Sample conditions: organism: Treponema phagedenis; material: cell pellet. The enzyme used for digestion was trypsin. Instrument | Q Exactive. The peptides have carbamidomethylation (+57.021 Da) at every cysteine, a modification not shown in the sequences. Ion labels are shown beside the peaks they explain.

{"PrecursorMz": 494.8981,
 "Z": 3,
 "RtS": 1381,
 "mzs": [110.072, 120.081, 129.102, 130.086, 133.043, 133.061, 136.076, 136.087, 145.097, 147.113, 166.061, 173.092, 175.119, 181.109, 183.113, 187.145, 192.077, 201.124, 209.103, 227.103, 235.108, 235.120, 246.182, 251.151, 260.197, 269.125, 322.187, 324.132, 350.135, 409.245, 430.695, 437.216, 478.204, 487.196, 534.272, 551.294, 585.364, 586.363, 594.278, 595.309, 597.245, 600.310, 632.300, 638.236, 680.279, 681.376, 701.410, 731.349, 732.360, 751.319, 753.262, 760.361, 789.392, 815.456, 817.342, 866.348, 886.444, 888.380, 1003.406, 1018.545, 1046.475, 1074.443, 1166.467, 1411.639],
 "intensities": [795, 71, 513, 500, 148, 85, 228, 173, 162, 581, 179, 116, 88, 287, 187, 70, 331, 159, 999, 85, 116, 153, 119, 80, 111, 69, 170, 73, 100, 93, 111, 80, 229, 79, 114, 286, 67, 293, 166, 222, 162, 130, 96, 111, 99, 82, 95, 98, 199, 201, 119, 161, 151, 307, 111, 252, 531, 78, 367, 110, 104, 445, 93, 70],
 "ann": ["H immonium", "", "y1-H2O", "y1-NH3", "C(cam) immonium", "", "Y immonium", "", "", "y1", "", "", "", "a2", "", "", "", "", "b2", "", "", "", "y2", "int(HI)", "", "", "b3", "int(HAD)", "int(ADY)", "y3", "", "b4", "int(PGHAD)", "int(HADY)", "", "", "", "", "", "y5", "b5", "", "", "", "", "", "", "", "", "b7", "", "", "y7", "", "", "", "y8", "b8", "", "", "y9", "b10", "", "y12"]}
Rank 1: AHIDCPGHADYVK
Probability correct: 0.99
Runners-up: none
Modifications: only the fixed ones
Error: +0.2 ppm
Cleavages seen: 11 of 12
Cleavage: one end was not made by the enzyme
Order taken from the database: A9-D10